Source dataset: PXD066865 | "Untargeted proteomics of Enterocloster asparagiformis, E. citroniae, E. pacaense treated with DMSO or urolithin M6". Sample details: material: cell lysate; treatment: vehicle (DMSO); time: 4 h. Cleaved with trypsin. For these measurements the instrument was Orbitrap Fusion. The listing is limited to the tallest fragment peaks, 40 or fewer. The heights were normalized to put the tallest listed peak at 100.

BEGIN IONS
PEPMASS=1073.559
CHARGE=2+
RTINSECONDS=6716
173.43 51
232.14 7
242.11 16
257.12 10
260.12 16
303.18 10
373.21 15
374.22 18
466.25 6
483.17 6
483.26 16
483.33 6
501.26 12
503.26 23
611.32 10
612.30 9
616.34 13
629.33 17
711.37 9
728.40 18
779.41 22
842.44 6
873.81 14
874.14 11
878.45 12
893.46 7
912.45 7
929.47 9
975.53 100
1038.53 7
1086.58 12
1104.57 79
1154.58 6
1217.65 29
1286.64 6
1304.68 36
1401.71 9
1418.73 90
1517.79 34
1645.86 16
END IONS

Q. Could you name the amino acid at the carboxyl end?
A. R (arginine).

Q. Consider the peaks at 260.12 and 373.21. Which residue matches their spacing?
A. The difference is 113.09, which corresponds to leucine or isoleucine (L/I), residue mass 113.08.

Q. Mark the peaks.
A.
y2+ 232.14
y3+ 303.18
y4+ 374.22
y5+ 503.26
y6+ 616.34
y7+ 779.41
y9+ 975.53
y10+ 1104.57
y11+ 1217.65
y12+ 1304.68
y13+ 1418.73
y14+ 1517.79
y15+ 1645.86
b3+ 260.12
b4+ 373.21
b5+ 501.26
b6+ 629.33
b7+ 728.40
b8+ 842.44
b9+ 929.47
y13-NH3+ 1401.71
y16-H2O++ 878.45
b3-H2O+ 242.11
b5-H2O+ 483.26
b6-H2O+ 611.32
b6-NH3+ 612.30
b7-NH3+ 711.37
b9-NH3+ 912.45
b11-NH3+ 1154.58

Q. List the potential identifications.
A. TSALQQVNSIEPVYIEAAGR
Certainty: 99%
Alternative assignments: none close